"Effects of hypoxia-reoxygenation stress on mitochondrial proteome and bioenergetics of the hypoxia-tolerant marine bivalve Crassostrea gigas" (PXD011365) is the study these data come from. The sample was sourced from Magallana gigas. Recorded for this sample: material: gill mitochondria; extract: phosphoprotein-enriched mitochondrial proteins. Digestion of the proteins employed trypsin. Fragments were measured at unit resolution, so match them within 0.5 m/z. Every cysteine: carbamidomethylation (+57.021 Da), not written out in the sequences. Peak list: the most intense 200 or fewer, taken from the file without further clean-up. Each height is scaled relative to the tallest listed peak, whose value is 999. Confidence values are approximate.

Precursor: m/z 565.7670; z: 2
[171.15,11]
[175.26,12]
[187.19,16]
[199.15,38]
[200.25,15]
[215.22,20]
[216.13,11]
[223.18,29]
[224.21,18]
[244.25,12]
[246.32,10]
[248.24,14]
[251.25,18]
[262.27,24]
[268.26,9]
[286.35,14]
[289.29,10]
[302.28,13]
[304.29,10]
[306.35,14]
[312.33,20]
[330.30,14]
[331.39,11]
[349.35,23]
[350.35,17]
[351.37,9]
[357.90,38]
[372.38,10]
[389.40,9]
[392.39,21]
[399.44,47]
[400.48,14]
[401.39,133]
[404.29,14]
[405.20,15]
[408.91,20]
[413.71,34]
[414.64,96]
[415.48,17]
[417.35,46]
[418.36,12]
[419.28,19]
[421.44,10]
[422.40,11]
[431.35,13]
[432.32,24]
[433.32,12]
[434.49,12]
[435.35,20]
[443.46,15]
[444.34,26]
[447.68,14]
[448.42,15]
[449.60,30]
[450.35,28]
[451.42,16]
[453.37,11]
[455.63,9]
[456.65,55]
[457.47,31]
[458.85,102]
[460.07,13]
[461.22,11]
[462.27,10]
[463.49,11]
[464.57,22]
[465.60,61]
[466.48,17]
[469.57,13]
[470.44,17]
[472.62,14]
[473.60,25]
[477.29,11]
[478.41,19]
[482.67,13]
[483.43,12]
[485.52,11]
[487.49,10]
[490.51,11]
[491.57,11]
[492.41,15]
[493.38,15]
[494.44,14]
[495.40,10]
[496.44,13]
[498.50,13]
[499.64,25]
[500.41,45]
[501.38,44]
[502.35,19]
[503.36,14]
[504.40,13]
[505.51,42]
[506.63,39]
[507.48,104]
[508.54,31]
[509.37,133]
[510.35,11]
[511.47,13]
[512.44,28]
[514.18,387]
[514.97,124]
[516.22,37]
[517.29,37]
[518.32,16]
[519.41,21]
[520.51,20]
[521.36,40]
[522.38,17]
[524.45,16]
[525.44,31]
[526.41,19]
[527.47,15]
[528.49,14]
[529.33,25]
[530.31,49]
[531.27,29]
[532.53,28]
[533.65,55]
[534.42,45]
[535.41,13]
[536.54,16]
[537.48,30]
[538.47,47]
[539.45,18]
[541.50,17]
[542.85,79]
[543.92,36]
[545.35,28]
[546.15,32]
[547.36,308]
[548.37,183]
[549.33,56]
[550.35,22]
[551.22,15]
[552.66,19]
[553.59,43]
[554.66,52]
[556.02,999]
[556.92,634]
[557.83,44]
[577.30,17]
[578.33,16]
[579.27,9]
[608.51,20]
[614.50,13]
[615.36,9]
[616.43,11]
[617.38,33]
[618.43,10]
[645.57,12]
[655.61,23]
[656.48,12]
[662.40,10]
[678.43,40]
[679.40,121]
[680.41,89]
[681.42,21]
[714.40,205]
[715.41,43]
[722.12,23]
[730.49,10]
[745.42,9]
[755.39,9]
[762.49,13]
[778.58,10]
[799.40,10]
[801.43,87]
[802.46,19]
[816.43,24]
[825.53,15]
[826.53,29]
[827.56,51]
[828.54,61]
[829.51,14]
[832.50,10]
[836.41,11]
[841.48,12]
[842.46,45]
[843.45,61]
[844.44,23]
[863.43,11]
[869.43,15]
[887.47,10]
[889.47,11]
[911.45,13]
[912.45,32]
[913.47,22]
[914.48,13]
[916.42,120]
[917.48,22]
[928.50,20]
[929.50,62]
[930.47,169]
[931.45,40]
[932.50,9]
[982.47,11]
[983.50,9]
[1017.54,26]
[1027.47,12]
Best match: ITDSPSMHSR
Confidence in the match: very strong, 99%
PTMs: none
Elemental formula: C45H75N15O17S
Theoretical neutral mass: 1129.5186 Da
Bond coverage: 7 of 9
Taxon: Magallana gigas
Observed mass: 1129.519 Da
Residues whose order the peaks leave open: M7-H8, S9-R10
Fragment ions: 262.27 [y2], 401.39 [y7++], 417.35 [b4], 418.36 [b4 iso1], 458.85 [y8++], 509.37 [y9++], 514.18 [b5], 530.31 [y4], 617.38 [y5], 618.43 [y5 iso1], 714.40 [y6], 715.41 [y6 iso1], 801.43 [y7], 802.46 [y7 iso1], 916.42 [y8], 917.48 [y8 iso1], 1017.54 [y9]